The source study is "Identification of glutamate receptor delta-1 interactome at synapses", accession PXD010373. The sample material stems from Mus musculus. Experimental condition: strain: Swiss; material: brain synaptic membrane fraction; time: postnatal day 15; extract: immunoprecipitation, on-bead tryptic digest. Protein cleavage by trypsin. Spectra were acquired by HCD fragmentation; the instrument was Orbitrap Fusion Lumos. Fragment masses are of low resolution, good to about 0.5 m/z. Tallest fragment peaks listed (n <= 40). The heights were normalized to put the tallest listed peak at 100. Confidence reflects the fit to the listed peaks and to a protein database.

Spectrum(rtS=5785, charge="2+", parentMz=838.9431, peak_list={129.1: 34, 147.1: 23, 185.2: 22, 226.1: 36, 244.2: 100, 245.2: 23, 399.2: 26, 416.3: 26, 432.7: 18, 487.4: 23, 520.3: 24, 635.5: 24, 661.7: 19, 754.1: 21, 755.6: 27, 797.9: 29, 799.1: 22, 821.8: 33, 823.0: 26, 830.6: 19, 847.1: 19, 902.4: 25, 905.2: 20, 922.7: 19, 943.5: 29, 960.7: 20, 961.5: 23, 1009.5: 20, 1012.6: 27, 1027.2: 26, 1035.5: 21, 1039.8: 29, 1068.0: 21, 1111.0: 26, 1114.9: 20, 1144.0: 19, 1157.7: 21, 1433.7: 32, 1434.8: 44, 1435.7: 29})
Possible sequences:
  (-17.03)-QWTFNYVLRELPK | 0.99
Precursor mass error: -0.3 ppm
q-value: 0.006
Source protein: Rab-like protein 6 (Rabl6, Q5U3K5)
Taxon: Mus musculus
Observed mass: 1675.872 Da
Order taken from the database: Q1-T3, F4-V7, R9-L11
Labelled peaks:
m/z 129.1: y1-H2O
m/z 147.1: y1
m/z 226.1: y2-H2O
m/z 244.2: y2
m/z 399.2: b3
m/z 755.6: y6
m/z 905.2: b7-NH3
m/z 1035.5: b8
m/z 1433.7: b11